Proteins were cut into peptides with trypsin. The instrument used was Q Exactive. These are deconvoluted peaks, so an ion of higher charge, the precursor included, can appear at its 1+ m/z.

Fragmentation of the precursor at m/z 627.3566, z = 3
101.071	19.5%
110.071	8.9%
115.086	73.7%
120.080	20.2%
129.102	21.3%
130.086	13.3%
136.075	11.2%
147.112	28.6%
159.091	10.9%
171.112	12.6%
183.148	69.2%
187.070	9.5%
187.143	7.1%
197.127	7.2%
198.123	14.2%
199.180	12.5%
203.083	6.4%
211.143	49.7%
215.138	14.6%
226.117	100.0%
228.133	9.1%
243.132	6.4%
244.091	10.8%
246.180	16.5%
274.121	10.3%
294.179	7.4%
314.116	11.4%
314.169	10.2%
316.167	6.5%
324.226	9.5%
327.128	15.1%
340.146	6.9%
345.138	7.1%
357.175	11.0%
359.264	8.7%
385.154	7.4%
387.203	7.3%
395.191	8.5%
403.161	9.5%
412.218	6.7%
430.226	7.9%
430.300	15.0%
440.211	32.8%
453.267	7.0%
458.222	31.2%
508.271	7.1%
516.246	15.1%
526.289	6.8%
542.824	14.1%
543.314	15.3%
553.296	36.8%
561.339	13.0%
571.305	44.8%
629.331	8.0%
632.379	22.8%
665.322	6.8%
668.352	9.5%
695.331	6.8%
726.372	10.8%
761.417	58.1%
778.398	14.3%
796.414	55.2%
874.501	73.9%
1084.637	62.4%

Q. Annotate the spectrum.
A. 147.11 = y1 +K | 246.18 = y2 +V | 359.26 = y3 +L | 430.30 = y4 +A | 561.34 = y5 +M | 632.38 = y6 +A | 761.42 = y7 +E | 874.50 = y8 +I | 1084.64 = y10 +PL | 542.82 = y10++ | 171.11 = b2 +IG | 228.13 = b3 +G | 357.18 = b4 +E | 458.22 = b5 +T | 571.31 = b6 +L | 668.35 = b7 +P | 796.41 = b8 +Q | 129.10 = y1-H2O | 130.09 = y1-NH3 | 440.21 = b5-H2O | 553.30 = b6-H2O | 778.40 = b8-H2O | 430.23 = a5 | 543.31 = a6 | 183.15 = internal LP-CO | 187.07 = internal GE | 187.14 = internal TL-CO | 197.13 = internal TL-H2O | 198.12 = internal PQ-CO | 203.08 = internal AM | 211.14 = internal LP | 215.14 = internal TL | 226.12 = internal PQ | 243.13 = internal IE | 244.09 = internal GGE | 274.12 = internal AMA | 314.17 = internal IEA | 316.17 = internal MAL | 324.23 = internal PLI | 345.14 = internal GGET | 387.20 = internal AMAL | 403.16 = internal EAMA | 453.27 = internal PLIE | 101.07 = Q immonium

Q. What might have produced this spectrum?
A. IGGETLPQPLIEAMALVK 0.99

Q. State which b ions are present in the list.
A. b2, b3, b4, b5, b6, b7 and b8.

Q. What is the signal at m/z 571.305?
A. Assignment for m/z 571.305: b6, i.e. the first 6 residues (IGGETL), charge 1+.